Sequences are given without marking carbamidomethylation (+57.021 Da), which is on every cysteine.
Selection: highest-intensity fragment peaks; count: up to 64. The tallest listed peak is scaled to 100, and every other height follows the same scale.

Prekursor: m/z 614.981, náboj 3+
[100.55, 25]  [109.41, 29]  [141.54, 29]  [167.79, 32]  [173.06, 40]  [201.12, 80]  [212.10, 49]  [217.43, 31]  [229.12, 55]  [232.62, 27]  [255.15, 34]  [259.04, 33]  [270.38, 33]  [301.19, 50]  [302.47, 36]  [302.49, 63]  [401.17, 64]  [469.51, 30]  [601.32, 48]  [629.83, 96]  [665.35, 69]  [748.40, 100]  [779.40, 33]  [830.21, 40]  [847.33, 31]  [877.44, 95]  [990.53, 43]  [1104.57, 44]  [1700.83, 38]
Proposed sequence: GDLDIAGPNLEGDFKGPK - 0.99
Modified residues: none | Molecular formula: C81H127N21O28 | Backbone bonds with an ion: 11 of 17 | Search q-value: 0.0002 | Protein's organism: Homo sapiens | Residues whose order the peaks leave open: G1-D2, G12-K15, G16-K18
Peak identities: 748.40 (y7), 629.83 (y12^2), 877.44 (y8), 201.12 (DL-CO internal), 665.35 (y13^2), 401.17 (b4), 229.12 (DL internal), 301.19 (y3), 212.10 (PN internal), 601.32 (y11^2), 1104.57 (y10), 990.53 (y9), 173.06 (b2), 779.40 (y15^2)

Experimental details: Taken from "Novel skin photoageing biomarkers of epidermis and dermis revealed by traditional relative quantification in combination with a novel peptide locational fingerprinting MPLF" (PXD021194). The biological material was derived from Homo sapiens. Protease: trypsin. Measured on Q Exactive.